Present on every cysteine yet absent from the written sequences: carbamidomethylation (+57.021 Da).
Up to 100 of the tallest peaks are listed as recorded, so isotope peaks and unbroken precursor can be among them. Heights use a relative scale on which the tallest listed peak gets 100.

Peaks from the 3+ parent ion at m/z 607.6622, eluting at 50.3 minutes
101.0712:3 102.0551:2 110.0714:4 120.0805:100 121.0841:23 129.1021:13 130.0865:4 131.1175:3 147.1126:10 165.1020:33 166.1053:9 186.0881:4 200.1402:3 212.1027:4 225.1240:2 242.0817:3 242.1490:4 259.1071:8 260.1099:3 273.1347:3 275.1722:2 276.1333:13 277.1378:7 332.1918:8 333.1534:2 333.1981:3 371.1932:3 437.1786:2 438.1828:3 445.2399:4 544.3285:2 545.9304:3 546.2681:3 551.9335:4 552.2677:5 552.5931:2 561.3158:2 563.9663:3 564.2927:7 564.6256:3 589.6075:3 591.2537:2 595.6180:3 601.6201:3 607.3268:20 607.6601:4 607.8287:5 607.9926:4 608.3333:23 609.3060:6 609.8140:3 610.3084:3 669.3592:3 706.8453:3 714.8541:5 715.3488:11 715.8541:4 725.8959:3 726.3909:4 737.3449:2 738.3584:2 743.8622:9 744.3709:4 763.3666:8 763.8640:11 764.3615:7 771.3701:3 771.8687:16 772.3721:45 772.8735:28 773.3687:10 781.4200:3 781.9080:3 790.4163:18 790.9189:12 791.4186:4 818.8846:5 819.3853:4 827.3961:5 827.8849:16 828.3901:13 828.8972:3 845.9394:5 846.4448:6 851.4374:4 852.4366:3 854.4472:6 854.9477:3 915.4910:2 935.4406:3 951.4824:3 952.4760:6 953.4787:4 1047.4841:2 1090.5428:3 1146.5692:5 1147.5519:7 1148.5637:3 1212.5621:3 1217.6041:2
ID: IQELTDKIYREGVEK (probable)
Calculated mass: 1819.9680 Da
Explained intensity: 17%
Backbone bonds with an ion: 6 of 14
Observed mass: 1819.965 Da
Residues whose order the peaks leave open: T5-D6, K7-E14
Fragment matches: Q immonium at 101.07; E immonium at 102.06; y(1)-H2O at 129.10; y(1)-NH3 at 130.09; y(1) at 147.11; b(2)-NH3 at 225.12; b(2) at 242.15; b(3) at 371.19; y(9)²⁺ at 561.32; precursor³⁺ at 607.66; precursor³⁺ M+1 at 607.99; y(11)²⁺ at 669.36; y(12)²⁺ at 725.90; y(12)²⁺ M+1 at 726.39; y(13)-H2O²⁺ at 781.42; y(13)-NH3²⁺ at 781.91; y(13)²⁺ at 790.42; y(13)²⁺ M+1 at 790.92; y(13)²⁺ M+2 at 791.42; y(14)-NH3²⁺ at 845.94; y(14)-NH3²⁺ M+1 at 846.44; y(14)²⁺ at 854.45; y(14)²⁺ M+1 at 854.95

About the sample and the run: Digest: trypsin. MS2 spectra: HCD, acquired on Orbitrap Exploris 480.